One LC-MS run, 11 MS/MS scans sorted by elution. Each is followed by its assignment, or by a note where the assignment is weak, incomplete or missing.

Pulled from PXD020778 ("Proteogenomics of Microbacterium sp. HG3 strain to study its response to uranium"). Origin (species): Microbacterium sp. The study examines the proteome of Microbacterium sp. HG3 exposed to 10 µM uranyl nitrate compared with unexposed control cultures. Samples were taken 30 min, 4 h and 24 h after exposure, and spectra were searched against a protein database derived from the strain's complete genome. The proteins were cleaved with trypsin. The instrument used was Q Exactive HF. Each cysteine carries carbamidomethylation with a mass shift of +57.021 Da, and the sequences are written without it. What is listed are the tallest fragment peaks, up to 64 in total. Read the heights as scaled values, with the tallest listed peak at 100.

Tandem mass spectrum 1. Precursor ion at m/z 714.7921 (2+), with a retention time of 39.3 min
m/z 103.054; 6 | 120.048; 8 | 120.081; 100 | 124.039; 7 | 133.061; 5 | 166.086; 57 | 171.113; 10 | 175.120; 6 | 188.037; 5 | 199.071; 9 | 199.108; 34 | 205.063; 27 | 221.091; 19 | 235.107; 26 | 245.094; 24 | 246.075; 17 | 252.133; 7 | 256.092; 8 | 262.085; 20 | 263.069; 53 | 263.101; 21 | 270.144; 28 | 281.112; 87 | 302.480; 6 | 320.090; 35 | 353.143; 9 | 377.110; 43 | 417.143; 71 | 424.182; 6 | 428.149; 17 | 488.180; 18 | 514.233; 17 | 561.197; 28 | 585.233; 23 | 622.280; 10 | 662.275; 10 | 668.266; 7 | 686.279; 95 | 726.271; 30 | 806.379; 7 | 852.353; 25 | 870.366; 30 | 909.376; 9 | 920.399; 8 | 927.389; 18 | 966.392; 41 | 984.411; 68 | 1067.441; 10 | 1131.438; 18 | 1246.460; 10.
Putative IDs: none found

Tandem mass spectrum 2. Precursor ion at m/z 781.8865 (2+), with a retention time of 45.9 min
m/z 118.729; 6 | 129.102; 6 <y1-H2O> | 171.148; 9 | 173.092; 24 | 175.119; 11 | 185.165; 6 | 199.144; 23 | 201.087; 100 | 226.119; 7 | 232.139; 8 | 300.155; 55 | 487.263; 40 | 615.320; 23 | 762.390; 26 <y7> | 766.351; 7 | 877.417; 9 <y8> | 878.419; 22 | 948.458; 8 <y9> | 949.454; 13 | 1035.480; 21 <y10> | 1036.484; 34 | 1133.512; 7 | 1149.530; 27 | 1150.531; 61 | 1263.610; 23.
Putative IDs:
1. IERESADAEASKEK [90%]
2. AEVLNSADFGAPQSR as its M+1 isotope [5%]
The evidence is split between these peptides.

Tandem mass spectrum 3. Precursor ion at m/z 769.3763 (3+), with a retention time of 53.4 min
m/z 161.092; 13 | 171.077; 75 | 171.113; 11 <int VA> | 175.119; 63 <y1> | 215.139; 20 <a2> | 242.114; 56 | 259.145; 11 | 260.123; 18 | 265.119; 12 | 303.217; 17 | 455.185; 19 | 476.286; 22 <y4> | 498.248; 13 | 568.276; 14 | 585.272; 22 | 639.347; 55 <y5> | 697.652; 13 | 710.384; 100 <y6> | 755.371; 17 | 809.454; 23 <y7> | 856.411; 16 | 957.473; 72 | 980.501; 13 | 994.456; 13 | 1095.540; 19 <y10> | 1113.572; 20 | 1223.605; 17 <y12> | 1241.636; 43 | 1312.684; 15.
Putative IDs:
1. ELTTHSVTDVGADGNVAYSITR [90%]
Probable second peptide in the scan: STAYTVSVDAAQGVTTGISAHDR/3 at m/z 769.71, with b3 260.123, y5 585.272, y9 957.473, y11 1113.572

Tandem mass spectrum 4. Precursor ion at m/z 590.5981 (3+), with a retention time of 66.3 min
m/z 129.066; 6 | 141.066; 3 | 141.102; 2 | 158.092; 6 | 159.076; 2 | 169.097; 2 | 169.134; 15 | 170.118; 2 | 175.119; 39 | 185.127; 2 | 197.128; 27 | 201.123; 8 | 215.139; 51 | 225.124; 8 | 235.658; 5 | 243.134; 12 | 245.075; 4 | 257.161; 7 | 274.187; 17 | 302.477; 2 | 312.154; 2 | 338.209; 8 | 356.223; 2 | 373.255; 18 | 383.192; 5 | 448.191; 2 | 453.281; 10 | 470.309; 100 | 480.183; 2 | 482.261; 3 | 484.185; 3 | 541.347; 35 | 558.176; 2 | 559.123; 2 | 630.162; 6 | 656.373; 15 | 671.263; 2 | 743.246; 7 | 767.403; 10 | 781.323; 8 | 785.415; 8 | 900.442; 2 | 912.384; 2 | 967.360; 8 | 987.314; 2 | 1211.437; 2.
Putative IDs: unassigned

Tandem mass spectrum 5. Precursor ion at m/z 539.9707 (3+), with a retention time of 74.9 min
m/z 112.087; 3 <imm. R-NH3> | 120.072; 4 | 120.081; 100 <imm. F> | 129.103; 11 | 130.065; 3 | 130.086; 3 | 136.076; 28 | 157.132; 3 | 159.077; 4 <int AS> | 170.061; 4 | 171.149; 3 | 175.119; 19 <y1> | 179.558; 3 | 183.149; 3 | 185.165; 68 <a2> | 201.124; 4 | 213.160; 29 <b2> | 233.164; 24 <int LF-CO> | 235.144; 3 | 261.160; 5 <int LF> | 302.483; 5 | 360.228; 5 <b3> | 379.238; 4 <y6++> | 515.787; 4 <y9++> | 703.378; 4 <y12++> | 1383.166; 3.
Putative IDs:
1. VLFLDASDDVLVRR [60%]
2. VLFLDSADDVLVRR [20%]
The evidence is split between these peptides.

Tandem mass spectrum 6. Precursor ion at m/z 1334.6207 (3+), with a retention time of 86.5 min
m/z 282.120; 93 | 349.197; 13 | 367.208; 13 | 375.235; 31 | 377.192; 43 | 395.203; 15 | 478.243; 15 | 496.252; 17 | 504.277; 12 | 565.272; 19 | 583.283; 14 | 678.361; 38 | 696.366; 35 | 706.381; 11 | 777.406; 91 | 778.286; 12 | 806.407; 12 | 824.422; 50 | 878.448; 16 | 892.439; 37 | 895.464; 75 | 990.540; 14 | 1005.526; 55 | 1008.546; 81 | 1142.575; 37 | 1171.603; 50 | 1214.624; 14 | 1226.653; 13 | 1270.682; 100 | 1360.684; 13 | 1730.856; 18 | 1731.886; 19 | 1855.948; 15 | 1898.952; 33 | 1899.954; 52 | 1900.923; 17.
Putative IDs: unidentified

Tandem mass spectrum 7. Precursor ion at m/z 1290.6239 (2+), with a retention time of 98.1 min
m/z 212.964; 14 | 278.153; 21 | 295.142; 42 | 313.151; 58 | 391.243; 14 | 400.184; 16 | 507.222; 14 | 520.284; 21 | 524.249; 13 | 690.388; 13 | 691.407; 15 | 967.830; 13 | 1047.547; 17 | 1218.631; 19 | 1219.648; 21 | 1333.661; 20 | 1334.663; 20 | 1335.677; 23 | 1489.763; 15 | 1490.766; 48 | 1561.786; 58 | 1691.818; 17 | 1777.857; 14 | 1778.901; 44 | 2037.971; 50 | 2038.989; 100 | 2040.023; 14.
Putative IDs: not identified

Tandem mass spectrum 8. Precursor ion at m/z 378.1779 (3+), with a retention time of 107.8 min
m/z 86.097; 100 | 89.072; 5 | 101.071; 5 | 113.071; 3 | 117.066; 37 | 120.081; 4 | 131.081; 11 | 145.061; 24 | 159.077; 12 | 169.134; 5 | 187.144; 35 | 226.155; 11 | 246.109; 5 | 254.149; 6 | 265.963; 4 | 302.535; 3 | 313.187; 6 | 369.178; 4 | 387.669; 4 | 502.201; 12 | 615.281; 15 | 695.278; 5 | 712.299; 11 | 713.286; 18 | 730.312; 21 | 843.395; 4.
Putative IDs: no confident match

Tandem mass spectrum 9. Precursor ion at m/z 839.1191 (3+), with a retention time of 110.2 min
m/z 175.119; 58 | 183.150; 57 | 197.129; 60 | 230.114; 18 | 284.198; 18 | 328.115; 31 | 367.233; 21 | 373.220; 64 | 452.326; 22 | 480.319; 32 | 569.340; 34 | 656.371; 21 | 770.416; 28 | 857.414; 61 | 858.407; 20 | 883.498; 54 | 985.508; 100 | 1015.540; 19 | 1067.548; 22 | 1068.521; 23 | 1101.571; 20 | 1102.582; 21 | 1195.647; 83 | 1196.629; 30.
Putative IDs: none found
A peptide near this m/z would explain some peaks: MAKPVIVATQMLESMINSPVPTR/3 at m/z 838.45, with y1 175.119, y3 373.220, y5 569.340, y6 656.371, y7 770.416, y8 883.498, y10 1101.571

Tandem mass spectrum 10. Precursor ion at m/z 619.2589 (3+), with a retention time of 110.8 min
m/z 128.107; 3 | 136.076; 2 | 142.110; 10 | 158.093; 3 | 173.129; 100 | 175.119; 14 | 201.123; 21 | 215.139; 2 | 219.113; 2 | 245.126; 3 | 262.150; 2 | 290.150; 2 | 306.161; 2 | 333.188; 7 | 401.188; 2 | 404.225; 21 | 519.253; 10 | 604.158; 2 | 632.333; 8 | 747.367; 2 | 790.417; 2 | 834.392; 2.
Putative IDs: unassigned

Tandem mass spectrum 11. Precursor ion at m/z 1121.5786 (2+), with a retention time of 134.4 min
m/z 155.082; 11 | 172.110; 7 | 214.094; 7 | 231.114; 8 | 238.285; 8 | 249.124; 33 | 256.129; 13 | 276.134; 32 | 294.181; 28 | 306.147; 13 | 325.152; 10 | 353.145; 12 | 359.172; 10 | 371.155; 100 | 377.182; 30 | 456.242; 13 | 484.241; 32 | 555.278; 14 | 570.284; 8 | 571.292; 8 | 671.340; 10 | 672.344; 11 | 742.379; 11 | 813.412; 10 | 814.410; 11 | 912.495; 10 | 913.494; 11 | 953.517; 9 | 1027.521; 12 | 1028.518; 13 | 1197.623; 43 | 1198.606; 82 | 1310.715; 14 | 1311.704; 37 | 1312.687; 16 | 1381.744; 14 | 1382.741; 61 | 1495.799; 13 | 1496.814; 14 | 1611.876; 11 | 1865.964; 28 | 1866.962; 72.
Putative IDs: unknown
A peptide near this m/z would explain some peaks: AGFTPGTDIALGLDVAATEFFK/2 at m/z 1121.08, with b3 276.134, y2 294.181, b4 377.182, y5 671.340, y6 742.379, y7 813.412, y11 1197.623, y13 1381.744